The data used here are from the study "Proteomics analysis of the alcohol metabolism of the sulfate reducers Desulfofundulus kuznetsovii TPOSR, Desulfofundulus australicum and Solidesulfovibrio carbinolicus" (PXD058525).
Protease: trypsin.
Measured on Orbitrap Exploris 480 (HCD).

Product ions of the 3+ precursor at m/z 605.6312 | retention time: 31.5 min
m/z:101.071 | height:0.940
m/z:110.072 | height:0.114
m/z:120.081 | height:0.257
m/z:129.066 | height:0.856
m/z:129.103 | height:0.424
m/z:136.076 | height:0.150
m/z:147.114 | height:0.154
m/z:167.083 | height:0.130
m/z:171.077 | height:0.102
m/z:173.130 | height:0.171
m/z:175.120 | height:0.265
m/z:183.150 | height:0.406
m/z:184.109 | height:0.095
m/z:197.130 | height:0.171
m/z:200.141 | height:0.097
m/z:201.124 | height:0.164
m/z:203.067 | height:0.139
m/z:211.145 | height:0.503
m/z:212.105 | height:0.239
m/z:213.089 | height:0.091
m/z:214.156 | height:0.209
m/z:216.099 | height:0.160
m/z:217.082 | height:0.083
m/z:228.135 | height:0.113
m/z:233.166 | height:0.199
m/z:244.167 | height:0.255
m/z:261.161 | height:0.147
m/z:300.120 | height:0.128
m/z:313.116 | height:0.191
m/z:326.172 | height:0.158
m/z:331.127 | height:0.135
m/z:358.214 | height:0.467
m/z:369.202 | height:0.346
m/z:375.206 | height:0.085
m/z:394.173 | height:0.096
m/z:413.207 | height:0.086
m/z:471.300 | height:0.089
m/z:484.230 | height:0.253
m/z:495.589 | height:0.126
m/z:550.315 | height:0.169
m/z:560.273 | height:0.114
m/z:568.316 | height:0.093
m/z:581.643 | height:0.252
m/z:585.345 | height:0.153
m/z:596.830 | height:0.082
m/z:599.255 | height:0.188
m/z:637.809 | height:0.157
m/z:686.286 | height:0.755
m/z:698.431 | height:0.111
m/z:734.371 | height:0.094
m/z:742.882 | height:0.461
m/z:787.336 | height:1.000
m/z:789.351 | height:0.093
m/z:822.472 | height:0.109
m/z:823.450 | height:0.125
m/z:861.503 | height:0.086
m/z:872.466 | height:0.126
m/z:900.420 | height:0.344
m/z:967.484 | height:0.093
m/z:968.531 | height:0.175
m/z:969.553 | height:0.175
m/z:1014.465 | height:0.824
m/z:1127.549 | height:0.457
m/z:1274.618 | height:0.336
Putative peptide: GASDPLFINLTSDDGHR - very strong, 99%
Theoretical neutral mass: 1813.8595 Da
Precursor error: +6.8 ppm
Share of listed intensity explained: 73%
Bonds covered: 13 of 16
Protein match: DsrE/DsrF-like family protein (C3Y92_11585, A0A4P6HKY6)
Order not fixed by the main ion series: G1-A2, P5-L6, G15-H16
Ion assignments: 101.07 -> a2+ | 110.07 -> imm. H | 120.08 -> imm. F | 129.07 -> b2+ | 175.12 -> y1+ | 183.15 -> internal PL-CO | 200.14 -> internal IN-CO | 203.07 -> internal SD | 211.15 -> internal PL | 213.09 -> internal DP | 216.10 -> b3+ | 228.14 -> internal IN | 233.17 -> internal LF-CO | 261.16 -> internal LF | 300.12 -> internal SDP | 313.12 -> b4-H2O+ | 326.17 -> internal DPL | 331.13 -> b4+ | 358.21 -> internal PLF | 369.20 -> y3+ | 375.21 -> internal FIN | 394.17 -> y7++ | 413.21 -> internal SDPL | 471.30 -> internal PLFI | 484.23 -> y4+ | 585.35 -> internal PLFIN | 599.26 -> y5+ | 637.81 -> y11++ | 686.29 -> y6+ | 698.43 -> internal PLFINL | 734.37 -> y13-NH3++ | 742.88 -> y13++ | 787.34 -> y7+ | 900.42 -> y8+ | 1014.47 -> y9+ | 1127.55 -> y10+ | 1274.62 -> y11+